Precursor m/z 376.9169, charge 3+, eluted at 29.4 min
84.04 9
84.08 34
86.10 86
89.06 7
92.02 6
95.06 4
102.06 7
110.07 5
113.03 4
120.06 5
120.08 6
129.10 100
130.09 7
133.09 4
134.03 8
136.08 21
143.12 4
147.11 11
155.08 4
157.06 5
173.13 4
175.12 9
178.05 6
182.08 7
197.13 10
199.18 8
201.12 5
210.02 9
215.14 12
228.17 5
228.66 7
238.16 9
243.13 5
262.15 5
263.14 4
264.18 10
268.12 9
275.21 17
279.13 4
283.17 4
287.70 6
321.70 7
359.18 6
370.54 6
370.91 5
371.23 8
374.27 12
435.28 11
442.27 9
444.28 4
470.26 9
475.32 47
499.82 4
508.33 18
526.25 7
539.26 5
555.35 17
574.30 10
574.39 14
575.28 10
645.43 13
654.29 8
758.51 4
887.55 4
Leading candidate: IKEIAVTVKK
P(correct): 99%
Mods: none
Molecular formula: C52H97N13O14
Theoretical neutral mass: 1127.7278 Da
Precursor mass error: +1.0 ppm
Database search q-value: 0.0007
Protein's organism: Homo sapiens
Order taken from the database: none
Fragment ions: 84.04 Imm-E-H2O | 84.08 Imm-K-NH3 | 86.10 Imm-L/I | 102.06 Imm-E | 129.10 y1-H2O | 130.09 y1-NH3 | 147.11 y1 | 173.13 internal VT-CO | 201.12 internal VT | 215.14 internal EI-CO | 228.17 internal VK | 238.16 y4^2+ | 243.13 internal EI | 275.21 y2 | 287.70 y5^2+ | 370.91 prec-H2O^3+ | 374.27 y3 | 435.28 y8-H2O^2+ | 442.27 internal KEIA | 444.28 y8^2+ | 475.32 y4 | 499.82 y9-NH3^2+ | 508.33 y9^2+ | 555.35 b5 | 574.39 y5 | 645.43 y6 | 758.51 y7 | 887.55 y8

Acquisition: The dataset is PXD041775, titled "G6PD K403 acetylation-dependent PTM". Species: Homo sapiens. Recorded for this sample: strain: HEK293T; material: immunoprecipitated Flag-tagged G6PD (gel band); extract: anti-Flag immunoprecipitation, in-gel tryptic digest. Proteins were digested with trypsin. Instrument = Q Exactive; fragmentation = HCD.